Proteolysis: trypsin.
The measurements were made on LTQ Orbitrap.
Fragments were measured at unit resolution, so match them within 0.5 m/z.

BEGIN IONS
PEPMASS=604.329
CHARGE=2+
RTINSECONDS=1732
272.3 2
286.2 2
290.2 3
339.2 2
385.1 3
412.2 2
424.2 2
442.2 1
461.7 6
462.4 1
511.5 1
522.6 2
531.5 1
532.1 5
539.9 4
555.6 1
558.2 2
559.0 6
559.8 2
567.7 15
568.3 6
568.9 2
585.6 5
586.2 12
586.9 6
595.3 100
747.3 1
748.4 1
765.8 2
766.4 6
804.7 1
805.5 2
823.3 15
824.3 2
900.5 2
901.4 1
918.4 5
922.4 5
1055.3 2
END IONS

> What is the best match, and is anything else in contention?
EGVVGPELHHK[Label:13C(6)], probability 0.99

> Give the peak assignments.
y2 (290.2) | y6 (766.4) | y7 (823.3) | y7 2+ (412.2) | y8 (922.4) | y8 2+ (461.7) | y10 2+ (539.9) | b4 (385.1) | b9 (918.4) | b10 (1055.3) | b5-H2O (424.2) | parent-H2O 2+ (595.3) | y7 isotope (824.3)

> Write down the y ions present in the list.
y2, y6, y7, y8 and y10.